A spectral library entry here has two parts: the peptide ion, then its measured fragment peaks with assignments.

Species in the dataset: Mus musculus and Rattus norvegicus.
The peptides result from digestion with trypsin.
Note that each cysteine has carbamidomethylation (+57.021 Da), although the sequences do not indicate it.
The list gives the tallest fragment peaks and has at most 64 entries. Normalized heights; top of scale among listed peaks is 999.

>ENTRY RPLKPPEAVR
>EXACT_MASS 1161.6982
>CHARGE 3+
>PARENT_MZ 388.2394
m/z: 102.056; h: 86; label: imm. E
m/z: 104.053; h: 54
m/z: 110.072; h: 183
m/z: 112.087; h: 69; label: imm. R-NH3
m/z: 115.087; h: 63
m/z: 116.071; h: 84
m/z: 120.081; h: 217
m/z: 127.087; h: 56
m/z: 129.055; h: 66
m/z: 129.102; h: 836
m/z: 130.086; h: 79
m/z: 136.076; h: 148
m/z: 143.118; h: 106
m/z: 147.113; h: 143
m/z: 157.109; h: 106; label: y1-H2O
m/z: 157.133; h: 66
m/z: 158.092; h: 125; label: y1-NH3
m/z: 161.092; h: 51
m/z: 171.077; h: 64
m/z: 171.150; h: 66
m/z: 173.129; h: 184
m/z: 175.119; h: 509; label: y1
m/z: 183.113; h: 55
m/z: 187.144; h: 59
m/z: 195.113; h: 50; label: PP internal
m/z: 197.166; h: 50
m/z: 201.123; h: 57
m/z: 210.027; h: 67
m/z: 226.118; h: 55
m/z: 237.133; h: 59; label: b2-NH3
m/z: 242.149; h: 51
m/z: 245.131; h: 53
m/z: 254.161; h: 127; label: b2
m/z: 274.188; h: 52; label: y2
m/z: 282.702; h: 80
m/z: 286.163; h: 186; label: y5++
m/z: 288.202; h: 67
m/z: 296.700; h: 405; label: b5++
m/z: 312.180; h: 62
m/z: 321.240; h: 52
m/z: 334.690; h: 477; label: y6++
m/z: 339.247; h: 82; label: a3
m/z: 344.953; h: 74
m/z: 345.223; h: 264; label: y3
m/z: 349.232; h: 63; label: b3-H2O
m/z: 355.070; h: 180
m/z: 367.245; h: 151; label: b3
m/z: 373.182; h: 51
m/z: 384.270; h: 165
m/z: 458.309; h: 64
m/z: 474.268; h: 169; label: y4
m/z: 477.329; h: 51; label: b4-H2O
m/z: 478.317; h: 115; label: b4-NH3
m/z: 490.268; h: 59
m/z: 495.341; h: 488; label: b4
m/z: 532.278; h: 79
m/z: 533.276; h: 117
m/z: 554.293; h: 59; label: y5-NH3
m/z: 571.319; h: 999; label: y5
m/z: 587.351; h: 174
m/z: 620.312; h: 57
m/z: 645.341; h: 60
m/z: 646.351; h: 218
m/z: 668.371; h: 270; label: y6
Conf.: 99%

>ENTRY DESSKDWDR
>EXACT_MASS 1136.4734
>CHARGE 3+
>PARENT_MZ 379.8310
m/z: 102.055; h: 179; label: imm. E
m/z: 110.071; h: 116
m/z: 112.087; h: 57; label: imm. R-NH3
m/z: 129.066; h: 52
m/z: 129.102; h: 999
m/z: 130.065; h: 46
m/z: 130.086; h: 70
m/z: 136.076; h: 81
m/z: 139.086; h: 50
m/z: 147.076; h: 92
m/z: 147.113; h: 105
m/z: 154.049; h: 56
m/z: 157.061; h: 67
m/z: 158.091; h: 68; label: y1-NH3
m/z: 159.091; h: 87; label: imm. W
m/z: 171.076; h: 81
m/z: 172.060; h: 70
m/z: 173.129; h: 94
m/z: 175.072; h: 58
m/z: 175.103; h: 62
m/z: 175.119; h: 604; label: y1
m/z: 181.061; h: 335
m/z: 183.112; h: 77
m/z: 199.071; h: 153
m/z: 199.108; h: 52
m/z: 210.025; h: 83
m/z: 212.633; h: 60
m/z: 213.122; h: 67
m/z: 216.135; h: 109
m/z: 217.082; h: 523; label: a2
m/z: 222.920; h: 91
m/z: 228.135; h: 67
m/z: 230.926; h: 123
m/z: 244.165; h: 173
m/z: 245.076; h: 120; label: b2
m/z: 248.937; h: 248
m/z: 251.149; h: 54
m/z: 288.204; h: 49
m/z: 290.146; h: 195; label: y2
m/z: 301.804; h: 67
m/z: 307.978; h: 80
m/z: 331.197; h: 87
m/z: 336.128; h: 49
m/z: 344.823; h: 48
m/z: 351.664; h: 106; label: y5-NH3++
m/z: 360.175; h: 236; label: y5++
m/z: 368.160; h: 55
m/z: 371.238; h: 102
m/z: 394.687; h: 64; label: y6-H2O++
m/z: 403.694; h: 213; label: y6++
m/z: 447.208; h: 252; label: y7++
m/z: 452.200; h: 124
m/z: 458.267; h: 53
m/z: 464.740; h: 56
m/z: 476.226; h: 498; label: y3
m/z: 517.308; h: 101
m/z: 531.312; h: 94
m/z: 559.318; h: 181
m/z: 591.251; h: 768; label: y4
m/z: 610.324; h: 55
m/z: 628.328; h: 133
m/z: 645.357; h: 230
m/z: 646.354; h: 273
m/z: 719.340; h: 163; label: y5
Conf.: 99%

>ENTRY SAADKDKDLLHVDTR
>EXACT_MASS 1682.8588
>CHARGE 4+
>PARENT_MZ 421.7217
m/z: 110.072; h: 224; label: imm. H
m/z: 115.087; h: 75; label: AA-CO internal
m/z: 120.081; h: 103
m/z: 129.102; h: 340
m/z: 131.081; h: 845; label: a2
m/z: 136.076; h: 28
m/z: 141.066; h: 50; label: b2-H2O
m/z: 143.081; h: 32; label: AA internal
m/z: 159.076; h: 267; label: b2
m/z: 175.119; h: 88; label: y1
m/z: 184.109; h: 32
m/z: 209.092; h: 57
m/z: 209.140; h: 40; label: HV-CO internal
m/z: 226.117; h: 99
m/z: 229.119; h: 33; label: DL internal
m/z: 237.136; h: 32; label: HV internal
m/z: 244.129; h: 90; label: DK internal
m/z: 251.150; h: 27; label: LH internal
m/z: 259.138; h: 38; label: y2-NH3
m/z: 276.167; h: 999; label: y2
m/z: 302.759; h: 33
m/z: 314.164; h: 301; label: y5++
m/z: 321.263; h: 37
m/z: 352.162; h: 75; label: HVD internal
m/z: 359.156; h: 60; label: DKD internal
m/z: 370.706; h: 30; label: y6++
m/z: 391.193; h: 178; label: y3
m/z: 412.180; h: 30
m/z: 427.244; h: 45; label: y7++
m/z: 427.749; h: 48; label: y7++ M+1
m/z: 430.190; h: 39; label: ADKD internal
m/z: 436.245; h: 31
m/z: 441.575; h: 62
m/z: 447.248; h: 48; label: y11+++
m/z: 447.581; h: 115
m/z: 472.290; h: 52
m/z: 483.258; h: 54
m/z: 484.762; h: 34; label: y8++
m/z: 485.590; h: 37; label: y12+++
m/z: 490.260; h: 261; label: y4
m/z: 503.601; h: 42
m/z: 509.271; h: 175; label: y13+++
m/z: 518.780; h: 31
m/z: 533.284; h: 58
m/z: 540.295; h: 27; label: y9-NH3++
m/z: 548.807; h: 55; label: y9++
m/z: 606.324; h: 61; label: y10++
m/z: 607.341; h: 42
m/z: 610.327; h: 27
m/z: 625.821; h: 46
m/z: 627.319; h: 291; label: y5
m/z: 629.330; h: 30
m/z: 661.841; h: 27
m/z: 670.871; h: 32
m/z: 672.403; h: 48
m/z: 722.384; h: 34
m/z: 740.404; h: 82; label: y6
m/z: 741.392; h: 64
m/z: 786.403; h: 32
m/z: 821.449; h: 36
m/z: 853.486; h: 34; label: y7
m/z: 899.489; h: 33
m/z: 968.511; h: 35; label: y8
m/z: 970.537; h: 26
Conf.: 99%

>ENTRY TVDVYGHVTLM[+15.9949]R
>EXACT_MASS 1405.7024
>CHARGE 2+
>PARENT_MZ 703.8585
m/z: 101.071; h: 82
m/z: 110.072; h: 122; label: imm. H
m/z: 126.092; h: 56
m/z: 129.102; h: 81
m/z: 136.076; h: 176; label: imm. Y
m/z: 155.117; h: 35
m/z: 173.128; h: 848; label: a2
m/z: 174.179; h: 33
m/z: 175.105; h: 38
m/z: 175.119; h: 172; label: y1
m/z: 187.092; h: 35
m/z: 187.107; h: 176; label: VD-CO internal
m/z: 201.123; h: 406; label: b2
m/z: 201.140; h: 45
m/z: 210.026; h: 42
m/z: 212.646; h: 52
m/z: 215.102; h: 51; label: VD internal
m/z: 232.140; h: 38
m/z: 235.144; h: 56
m/z: 258.156; h: 41; label: y2-CH4SO
m/z: 298.140; h: 59; label: b3-H2O
m/z: 316.150; h: 999; label: b3
m/z: 342.173; h: 46
m/z: 354.709; h: 57; label: y6-CH4SO++
m/z: 383.223; h: 74
m/z: 386.710; h: 126; label: y6++
m/z: 387.224; h: 173; label: a4
m/z: 415.220; h: 271; label: b4
m/z: 443.505; h: 39
m/z: 464.753; h: 105; label: y8-CH4SO++
m/z: 472.290; h: 166; label: y4-CH4SO
m/z: 496.752; h: 112; label: y8++
m/z: 514.290; h: 72; label: y9-CH4SO++
m/z: 536.286; h: 136; label: y4
m/z: 546.288; h: 115; label: y9++
m/z: 571.353; h: 185; label: y5-CH4SO
m/z: 571.799; h: 195; label: y10-CH4SO++
m/z: 603.798; h: 155; label: y10++
m/z: 635.350; h: 177; label: y5
m/z: 653.339; h: 41; label: y11++
m/z: 671.856; h: 249; label: p-CH4SO++
m/z: 685.698; h: 41
m/z: 695.352; h: 60; label: p-NH3++
m/z: 708.412; h: 214; label: y6-CH4SO
m/z: 744.363; h: 59
m/z: 765.438; h: 592; label: y7-CH4SO
m/z: 772.399; h: 156
m/z: 814.689; h: 39
m/z: 829.432; h: 317; label: y7
m/z: 871.435; h: 52; label: b8
m/z: 928.499; h: 664; label: y8-CH4SO
m/z: 992.499; h: 298; label: y8
m/z: 1027.563; h: 131; label: y9-CH4SO
m/z: 1091.560; h: 59; label: y9
m/z: 1142.594; h: 313; label: y10-CH4SO
m/z: 1206.590; h: 110; label: y10
Conf.: 99%